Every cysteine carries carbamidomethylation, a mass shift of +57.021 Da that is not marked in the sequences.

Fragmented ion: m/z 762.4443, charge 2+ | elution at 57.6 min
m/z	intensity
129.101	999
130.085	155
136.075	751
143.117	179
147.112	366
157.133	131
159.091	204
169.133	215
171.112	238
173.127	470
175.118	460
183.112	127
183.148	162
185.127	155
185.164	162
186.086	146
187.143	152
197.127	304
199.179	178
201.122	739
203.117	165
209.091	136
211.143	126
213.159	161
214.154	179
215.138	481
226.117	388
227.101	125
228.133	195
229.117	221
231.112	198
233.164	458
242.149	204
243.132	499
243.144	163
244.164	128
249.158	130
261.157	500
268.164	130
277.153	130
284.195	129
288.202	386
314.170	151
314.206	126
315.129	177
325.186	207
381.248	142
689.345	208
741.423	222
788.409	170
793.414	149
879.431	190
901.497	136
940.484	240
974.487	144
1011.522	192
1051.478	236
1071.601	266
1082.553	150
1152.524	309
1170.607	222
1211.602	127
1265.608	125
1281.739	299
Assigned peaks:
| m/z | ion |
|---|---|
| 147.11 | y(1) |
| 261.16 | y(2) |
| 689.35 | y(6) |
| 788.41 | y(7) |
| 901.50 | y(8) |
| 1071.60 | y(10) |
| 1281.74 | y(12) |
| 243.14 | b(2) |
| 129.10 | y(1)-H2O |
| 130.09 | y(1)-NH3 |
| 226.12 | b(2)-NH3 |
Best hit: KNPLGLIVALDENK
Probability correct: 99%
Molecular formula: C68H118N18O21 | Theoretical neutral mass: 1522.8719 Da | Mass error: +1.4 ppm | Share of listed intensity explained: 23% | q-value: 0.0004 | Residues the ladder does not order: K1-N2, P3-L4, G5-L6, A9-E12
Another precursor seems to contribute: SIIEAAFYGNNVVK, 2+, precursor 762.91. Ions: b(2) 201.12, b(3) 314.21, y(7) 793.41, y(8) 940.48, y(9) 1011.52, y(10) 1082.55, y(11) 1211.60

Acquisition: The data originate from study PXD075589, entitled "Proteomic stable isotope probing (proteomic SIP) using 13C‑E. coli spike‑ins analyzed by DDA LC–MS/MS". Recorded for this sample: organism: mouse gut microbiome with Escherichia coli spike-in; material: feces peptides spiked with E. coli peptides; treatment: 13C-labeled E. coli peptide spike-in; dose: 50 atom% 13C. Enzyme: trypsin. Instrument = Orbitrap Fusion; fragmentation = HCD.